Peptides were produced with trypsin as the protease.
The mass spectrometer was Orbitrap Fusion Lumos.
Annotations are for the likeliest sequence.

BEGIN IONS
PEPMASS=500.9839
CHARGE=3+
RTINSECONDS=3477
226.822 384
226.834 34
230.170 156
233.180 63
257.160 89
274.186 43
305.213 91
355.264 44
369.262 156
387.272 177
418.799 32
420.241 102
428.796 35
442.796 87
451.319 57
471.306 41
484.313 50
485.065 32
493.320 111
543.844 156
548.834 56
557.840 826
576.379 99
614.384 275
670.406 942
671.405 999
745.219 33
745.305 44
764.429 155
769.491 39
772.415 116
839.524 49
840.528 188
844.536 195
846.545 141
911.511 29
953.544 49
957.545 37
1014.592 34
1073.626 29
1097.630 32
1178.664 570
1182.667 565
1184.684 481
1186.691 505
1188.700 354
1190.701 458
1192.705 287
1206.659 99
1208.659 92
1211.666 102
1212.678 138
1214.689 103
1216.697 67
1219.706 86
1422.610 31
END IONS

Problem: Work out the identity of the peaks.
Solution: 274.186 -> y2, 387.272 -> y3, 764.429 -> y6, 369.262 -> b1 2+, 442.796 -> b2 2+, 493.320 -> b3 2+, 557.840 -> b4 2+, 614.384 -> b5 2+, 257.160 -> y2-NH3, 484.313 -> b3-H2O 2+, 548.834 -> b4-H2O 2+, 305.213 -> cleaved tag

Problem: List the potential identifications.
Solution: (+304.21)-K(+304.21)FTEIVR (95%)

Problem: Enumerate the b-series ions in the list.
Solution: b1, b2, b3, b4 and b5.

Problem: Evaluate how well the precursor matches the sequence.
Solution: Using the theoretical m/z of 500.9846, one obtains an error of -1.5 ppm.

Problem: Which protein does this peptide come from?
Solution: Uncharacterized protein (Bd0746, Q6MPU5), residues 51 to 57.

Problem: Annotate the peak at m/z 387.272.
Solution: It is y3 at m/z 387.272: the last 3 residues (IVR), charge 1+.